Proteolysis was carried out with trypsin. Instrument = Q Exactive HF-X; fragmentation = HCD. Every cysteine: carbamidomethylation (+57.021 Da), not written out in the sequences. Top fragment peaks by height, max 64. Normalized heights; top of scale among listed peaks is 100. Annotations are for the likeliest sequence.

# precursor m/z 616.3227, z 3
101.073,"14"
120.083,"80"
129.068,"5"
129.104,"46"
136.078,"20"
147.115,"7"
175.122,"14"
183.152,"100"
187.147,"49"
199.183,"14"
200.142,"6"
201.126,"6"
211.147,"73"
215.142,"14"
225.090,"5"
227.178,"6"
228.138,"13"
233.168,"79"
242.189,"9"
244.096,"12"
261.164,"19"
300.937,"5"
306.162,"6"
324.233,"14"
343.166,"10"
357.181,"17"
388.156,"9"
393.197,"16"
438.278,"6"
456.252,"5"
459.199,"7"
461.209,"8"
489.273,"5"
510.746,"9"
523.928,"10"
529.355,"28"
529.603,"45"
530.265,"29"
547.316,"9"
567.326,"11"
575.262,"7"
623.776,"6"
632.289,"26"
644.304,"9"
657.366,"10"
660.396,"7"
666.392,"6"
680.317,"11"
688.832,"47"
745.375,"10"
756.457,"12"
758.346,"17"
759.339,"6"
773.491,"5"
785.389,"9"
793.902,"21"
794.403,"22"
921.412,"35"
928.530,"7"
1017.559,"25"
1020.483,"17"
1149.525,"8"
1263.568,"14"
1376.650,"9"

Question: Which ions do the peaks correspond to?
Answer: 175.122 is y1 | 306.162 is y2 | 393.197 is y3 | 644.304 is y5 | 758.346 is y6 | 921.412 is y7 | 461.209 is y7++ | 1020.483 is y8 | 510.746 is y8++ | 1149.525 is y9 | 575.262 is y9++ | 1263.568 is y10 | 632.289 is y10++ | 1376.650 is y11 | 688.832 is y11++ | 745.375 is y12++ | 793.902 is y13++ | 529.603 is y13+++ | 261.164 is b2 | 623.776 is y10-NH3++ | 680.317 is y11-NH3++ | 785.389 is y13-NH3++ | 233.168 is a2 | 183.152 is internal-PI-CO | 199.183 is internal-II-CO | 200.142 is internal-IN-CO | 211.147 is internal-PI | 227.178 is internal-II | 228.138 is internal-IN | 244.096 is internal-NE | 324.233 is internal-PII | 343.166 is internal-NEV | 357.181 is internal-INE | 438.278 is internal-PIIN | 456.252 is internal-INEV | 666.392 is internal-PIINEV | 120.083 is imm F | 136.078 is imm Y | 794.403 is y13++ 13C

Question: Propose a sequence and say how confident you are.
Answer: LFPIINEVYNNHSMR
How sure: almost certain, 99%